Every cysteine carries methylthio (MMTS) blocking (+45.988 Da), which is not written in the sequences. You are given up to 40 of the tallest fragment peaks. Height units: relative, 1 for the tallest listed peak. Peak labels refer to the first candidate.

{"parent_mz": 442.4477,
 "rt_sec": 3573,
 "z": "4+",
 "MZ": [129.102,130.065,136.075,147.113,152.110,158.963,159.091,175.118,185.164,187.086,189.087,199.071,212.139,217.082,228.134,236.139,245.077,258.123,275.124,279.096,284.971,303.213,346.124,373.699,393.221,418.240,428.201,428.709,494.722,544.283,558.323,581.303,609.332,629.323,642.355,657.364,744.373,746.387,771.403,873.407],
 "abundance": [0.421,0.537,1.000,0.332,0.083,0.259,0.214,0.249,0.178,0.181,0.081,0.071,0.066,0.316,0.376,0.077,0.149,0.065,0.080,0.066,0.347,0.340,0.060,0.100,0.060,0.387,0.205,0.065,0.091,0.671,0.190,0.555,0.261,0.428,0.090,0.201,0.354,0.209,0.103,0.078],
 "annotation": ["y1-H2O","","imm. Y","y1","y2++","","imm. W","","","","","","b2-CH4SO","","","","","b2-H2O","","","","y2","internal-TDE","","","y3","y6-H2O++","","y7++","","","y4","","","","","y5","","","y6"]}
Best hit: M[Oxidation]KTWDTDEYYDRK (confident)
Modified residues: oxidation on M1
Formula: C77H111N19O27S
Bond coverage: 7 of 12
Order not shown by the fragments: M1-T6

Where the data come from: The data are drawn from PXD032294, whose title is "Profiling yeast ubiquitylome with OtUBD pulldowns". The specimen is from Saccharomyces cerevisiae. The sample: material: whole cell lysate, affinity pulldown eluate; medium: YPD; time: mid-exponential phase. Digestion of the proteins employed trypsin. Instrument of acquisition: Q Exactive.